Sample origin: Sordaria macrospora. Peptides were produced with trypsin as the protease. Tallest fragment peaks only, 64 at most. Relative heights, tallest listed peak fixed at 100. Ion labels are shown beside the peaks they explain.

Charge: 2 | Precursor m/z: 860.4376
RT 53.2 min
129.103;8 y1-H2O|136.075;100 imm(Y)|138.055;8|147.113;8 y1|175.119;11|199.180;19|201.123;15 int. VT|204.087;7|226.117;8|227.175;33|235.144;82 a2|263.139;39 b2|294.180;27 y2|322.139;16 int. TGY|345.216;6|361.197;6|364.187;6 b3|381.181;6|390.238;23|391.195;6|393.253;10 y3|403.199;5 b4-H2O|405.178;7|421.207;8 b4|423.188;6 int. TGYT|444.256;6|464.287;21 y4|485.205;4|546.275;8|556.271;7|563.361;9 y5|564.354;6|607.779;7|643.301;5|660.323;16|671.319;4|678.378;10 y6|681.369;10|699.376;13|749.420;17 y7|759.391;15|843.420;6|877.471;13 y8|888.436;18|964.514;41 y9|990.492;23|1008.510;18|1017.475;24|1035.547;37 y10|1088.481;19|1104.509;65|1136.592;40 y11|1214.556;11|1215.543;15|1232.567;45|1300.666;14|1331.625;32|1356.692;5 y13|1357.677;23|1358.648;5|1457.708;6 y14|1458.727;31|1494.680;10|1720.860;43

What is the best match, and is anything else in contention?
1. YVTGYTASQADVAVFK | 99%

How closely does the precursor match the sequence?
m/z (calc) = 860.4331; error = +5.3 ppm.

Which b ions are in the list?
b2, b3 and b4.

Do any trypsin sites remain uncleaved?
No, none.